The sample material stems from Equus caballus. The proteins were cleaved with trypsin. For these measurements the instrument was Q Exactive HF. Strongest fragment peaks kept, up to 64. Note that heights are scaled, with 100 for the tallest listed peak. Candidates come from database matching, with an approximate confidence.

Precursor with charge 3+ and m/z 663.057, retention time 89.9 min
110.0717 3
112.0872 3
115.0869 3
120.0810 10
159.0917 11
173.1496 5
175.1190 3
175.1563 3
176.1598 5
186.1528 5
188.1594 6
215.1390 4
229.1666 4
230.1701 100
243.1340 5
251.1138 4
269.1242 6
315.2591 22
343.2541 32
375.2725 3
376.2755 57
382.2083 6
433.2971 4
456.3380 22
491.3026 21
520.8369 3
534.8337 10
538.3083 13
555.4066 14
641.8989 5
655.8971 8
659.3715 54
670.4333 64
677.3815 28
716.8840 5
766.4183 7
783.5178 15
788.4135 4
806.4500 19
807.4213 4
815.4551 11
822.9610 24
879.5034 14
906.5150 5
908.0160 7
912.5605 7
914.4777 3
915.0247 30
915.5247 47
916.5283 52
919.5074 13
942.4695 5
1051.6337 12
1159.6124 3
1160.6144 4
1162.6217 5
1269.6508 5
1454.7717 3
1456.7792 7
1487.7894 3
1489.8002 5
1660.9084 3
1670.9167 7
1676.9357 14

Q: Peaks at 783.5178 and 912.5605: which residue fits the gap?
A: They sit 129.0427 apart, and that matches glutamate (E) (residue mass 129.0426).

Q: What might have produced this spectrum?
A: [TMT6plex]-ILVDLERLEWDK[TMT6plex] (0.99)

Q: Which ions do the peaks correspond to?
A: 376.2755 y1, 491.3026 y2, 677.3815 y3, 919.5074 y5, 538.3083 y6^2, 659.3715 y8^2, 716.8840 y9^2, 766.4183 y10^2, 822.9610 y11^2, 343.2541 b1, 456.3380 b2, 555.4066 b3, 670.4333 b4, 783.5178 b5, 912.5605 b6, 534.8337 b7^2, 655.8971 b9^2, 788.4135 y4-H2O, 1051.6337 b7-NH3, 315.2591 a1, 215.1390 int. LE-CO, 243.1340 int. LE, 112.0872 imm. R-NH3, 159.0917 imm. W, 230.1701 tag ion

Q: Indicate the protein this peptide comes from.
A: Alpha-1,4 glucan phosphorylase (PYGM, B9A9U9), residues 353 to 364.

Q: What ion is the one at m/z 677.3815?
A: Assignment for m/z 677.3815: y3, i.e. the last 3 residues (WDK), charge 1+.